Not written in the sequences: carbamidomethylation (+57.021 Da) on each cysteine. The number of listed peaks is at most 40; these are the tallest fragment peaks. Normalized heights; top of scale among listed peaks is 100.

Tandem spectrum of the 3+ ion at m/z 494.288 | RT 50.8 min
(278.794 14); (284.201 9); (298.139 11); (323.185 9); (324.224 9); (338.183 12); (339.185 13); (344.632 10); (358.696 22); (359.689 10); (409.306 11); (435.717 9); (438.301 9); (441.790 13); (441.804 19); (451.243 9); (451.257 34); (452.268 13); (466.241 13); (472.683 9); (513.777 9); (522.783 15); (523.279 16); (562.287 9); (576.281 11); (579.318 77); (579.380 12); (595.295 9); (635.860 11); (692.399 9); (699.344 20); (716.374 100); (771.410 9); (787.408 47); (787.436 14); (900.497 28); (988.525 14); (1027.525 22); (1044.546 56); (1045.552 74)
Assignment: PILLGSLAHQIYR
Chance of being right: 99%
PTMs: none
Molecular formula: C69H113N19O17
Monoisotopic mass: 1479.8562 Da
Matched intensity: 59%
Bonds covered: 10 of 12
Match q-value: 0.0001
Specificity: one end was not made by the enzyme
Order not shown by the fragments: G5-S6, Y12-R13
Labelled peaks:
(278.794 14) <?>; (284.201 9) <?>; (298.139 11) <?>; (323.185 9) <?>; (324.224 9) <b3>; (338.183 12) <y2>; (339.185 13) <?>; (344.632 10) <?>; (358.696 22) <y5++>; (359.689 10) <?>; (409.306 11) <?>; (435.717 9) <?>; (438.301 9) <?>; (441.790 13) <?>; (441.804 19) <?>; (451.243 9) <?>; (451.257 34) <y3>; (452.268 13) <?>; (466.241 13) <?>; (472.683 9) <?>; (513.777 9) <y9-H2O++>; (522.783 15) <y9++>; (523.279 16) <?>; (562.287 9) <y4-NH3>; (576.281 11) <?>; (579.318 77) <y4>; (579.380 12) <?>; (595.295 9) <?>; (635.860 11) <y11++>; (692.399 9) <y12++>; (699.344 20) <y5-NH3>; (716.374 100) <y5>; (771.410 9) <?>; (787.408 47) <y6>; (787.436 14) <?>; (900.497 28) <y7>; (988.525 14) <?>; (1027.525 22) <y9-NH3>; (1044.546 56) <y9>; (1045.552 74) <?>

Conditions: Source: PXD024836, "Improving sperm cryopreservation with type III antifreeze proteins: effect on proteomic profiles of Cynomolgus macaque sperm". Experimental condition: organism: Macaca fascicularis; material: sperm. The digestion used trypsin. The measurements were made on timsTOF Pro.